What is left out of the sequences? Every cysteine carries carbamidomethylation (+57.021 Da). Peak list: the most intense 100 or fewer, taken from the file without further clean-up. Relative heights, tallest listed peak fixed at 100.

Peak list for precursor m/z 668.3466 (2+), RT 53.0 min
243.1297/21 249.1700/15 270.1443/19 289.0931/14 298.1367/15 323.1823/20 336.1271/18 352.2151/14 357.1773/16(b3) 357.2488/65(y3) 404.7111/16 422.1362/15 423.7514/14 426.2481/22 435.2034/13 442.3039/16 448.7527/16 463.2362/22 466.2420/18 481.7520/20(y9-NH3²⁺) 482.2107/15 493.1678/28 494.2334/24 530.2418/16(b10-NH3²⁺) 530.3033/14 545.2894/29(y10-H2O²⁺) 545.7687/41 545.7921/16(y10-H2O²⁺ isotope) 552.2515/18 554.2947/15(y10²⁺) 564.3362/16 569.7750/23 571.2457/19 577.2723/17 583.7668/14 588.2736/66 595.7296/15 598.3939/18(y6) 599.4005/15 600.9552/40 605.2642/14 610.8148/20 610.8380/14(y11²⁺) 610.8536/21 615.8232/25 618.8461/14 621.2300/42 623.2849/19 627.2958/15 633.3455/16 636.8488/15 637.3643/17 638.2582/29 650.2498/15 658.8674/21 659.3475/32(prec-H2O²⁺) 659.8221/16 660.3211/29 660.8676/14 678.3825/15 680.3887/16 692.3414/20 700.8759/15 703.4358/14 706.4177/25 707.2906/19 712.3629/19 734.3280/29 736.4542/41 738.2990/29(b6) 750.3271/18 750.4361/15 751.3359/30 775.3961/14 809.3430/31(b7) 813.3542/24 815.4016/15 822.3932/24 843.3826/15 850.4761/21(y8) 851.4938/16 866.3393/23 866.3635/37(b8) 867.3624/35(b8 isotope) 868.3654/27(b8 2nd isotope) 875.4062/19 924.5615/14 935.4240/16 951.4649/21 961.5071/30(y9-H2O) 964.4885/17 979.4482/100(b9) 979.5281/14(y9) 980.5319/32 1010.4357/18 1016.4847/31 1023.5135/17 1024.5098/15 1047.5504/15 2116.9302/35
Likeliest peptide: DLQEDHAGIPLK, 98%
Modified residues: none; Error: -3.3 ppm; Bonds covered: 8 of 11; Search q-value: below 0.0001; Source protein: Elongation factor 2 (eft201, O14460); Protein positions: 544-555; Observed mass: 1334.679 Da; Order not fixed by the main ion series: D5-H6, P10-K12

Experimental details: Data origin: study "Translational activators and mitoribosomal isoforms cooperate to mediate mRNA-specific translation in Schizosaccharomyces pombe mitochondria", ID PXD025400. In terms of species, the sample is from Schizosaccharomyces pombe 927. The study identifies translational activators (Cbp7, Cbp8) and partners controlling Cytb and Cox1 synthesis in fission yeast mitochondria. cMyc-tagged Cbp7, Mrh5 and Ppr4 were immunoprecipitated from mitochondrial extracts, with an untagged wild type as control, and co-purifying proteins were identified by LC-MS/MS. Conditions of this sample: material: mitochondria; extract: anti-cMyc immunoprecipitate. Enzyme: trypsin. Spectra were acquired on timsTOF Pro.